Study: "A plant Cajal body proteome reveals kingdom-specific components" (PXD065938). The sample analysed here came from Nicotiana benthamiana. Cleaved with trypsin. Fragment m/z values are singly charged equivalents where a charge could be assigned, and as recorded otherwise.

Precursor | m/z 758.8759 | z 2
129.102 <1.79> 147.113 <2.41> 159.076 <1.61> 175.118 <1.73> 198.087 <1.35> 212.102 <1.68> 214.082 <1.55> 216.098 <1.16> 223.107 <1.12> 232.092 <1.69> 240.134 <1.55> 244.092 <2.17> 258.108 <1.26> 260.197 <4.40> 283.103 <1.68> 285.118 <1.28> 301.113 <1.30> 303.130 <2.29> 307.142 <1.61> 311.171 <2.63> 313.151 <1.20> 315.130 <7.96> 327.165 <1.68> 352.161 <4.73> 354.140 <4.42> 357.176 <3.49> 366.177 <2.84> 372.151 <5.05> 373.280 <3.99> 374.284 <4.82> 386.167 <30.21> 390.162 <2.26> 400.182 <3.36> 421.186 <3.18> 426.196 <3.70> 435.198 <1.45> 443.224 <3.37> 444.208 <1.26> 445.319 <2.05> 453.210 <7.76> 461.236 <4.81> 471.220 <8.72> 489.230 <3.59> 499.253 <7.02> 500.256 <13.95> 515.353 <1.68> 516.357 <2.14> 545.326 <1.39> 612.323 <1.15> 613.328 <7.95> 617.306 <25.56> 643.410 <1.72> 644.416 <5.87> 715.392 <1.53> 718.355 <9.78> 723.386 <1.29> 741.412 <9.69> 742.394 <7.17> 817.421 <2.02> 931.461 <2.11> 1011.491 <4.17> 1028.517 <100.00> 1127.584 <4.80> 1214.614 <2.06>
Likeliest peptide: ASGSSVPNVTPVNC[+57.0215]K (0.99)
Monoisotopic mass: 1515.7351 Da | Error: +1.4 ppm | Explained intensity: 55% | Neutral mass: 1515.737 Da
Assignments: y9 1028.517; y5 617.306; y6 718.355; b6-18 471.220; b5-18 372.151; a6 461.236; y10 1127.584; y9-17 1011.491; b6 489.230; y3 421.186; int. VPN 311.171; y1 147.113; b4 303.130; b5 390.162; y8 931.461; y11 1214.614; y7 817.421; y1-18 129.102; int. SGS 232.092; int. PN 212.102; y2 307.142; b2 159.076; int. SGS-18 214.082; b3-18 198.087; b4-18 285.118; b3 216.098